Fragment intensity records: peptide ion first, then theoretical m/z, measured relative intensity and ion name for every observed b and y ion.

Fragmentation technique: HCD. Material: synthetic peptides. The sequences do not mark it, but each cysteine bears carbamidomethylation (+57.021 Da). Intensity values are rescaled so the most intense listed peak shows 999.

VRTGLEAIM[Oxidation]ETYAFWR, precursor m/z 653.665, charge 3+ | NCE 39
175.119 339 y1
181.103 8 y2^2
256.177 40 b2
328.690 32 b6^2
361.198 125 y2
364.208 52 b7^2
414.246 47 b4
508.267 234 y3
527.330 149 b5
579.304 385 y4
656.373 923 b6
727.410 999 b7
742.367 476 y5
840.494 360 b8
843.415 350 y6
972.457 352 y7
987.529 51 b9
1119.493 50 y8

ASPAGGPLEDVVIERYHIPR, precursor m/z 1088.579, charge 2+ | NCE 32
175.119 50 y1
385.256 51 y3
522.315 101 y4
641.375 999 y10^2
685.378 104 y5
698.888 203 y11^2
780.389 43 b9
841.479 152 y6
868.478 150 y14^2
895.416 155 b10
896.455 133 b17^2
925.500 129 y16^2
952.997 163 b18^2
1001.523 125 b19^2
1009.545 402 y18^2
1053.061 47 y19^2
1281.743 222 y10
1396.770 44 y11

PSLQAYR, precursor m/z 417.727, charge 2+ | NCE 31
175.119 163 y1
185.092 225 b2
298.176 33 b3
338.182 53 y2
409.219 184 y3
426.235 19 b4
497.272 19 b5
537.278 311 y4
650.362 470 y5
737.394 999 y6

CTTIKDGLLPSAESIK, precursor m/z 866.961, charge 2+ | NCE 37
147.113 287 y1
260.197 111 y2
262.086 461 b2
347.229 340 y3
363.133 349 b3
547.309 92 y5
731.393 999 y7
844.477 132 y8
889.445 135 b8
1002.529 220 b9
1014.583 109 y10
1129.610 208 y11
1257.705 207 y12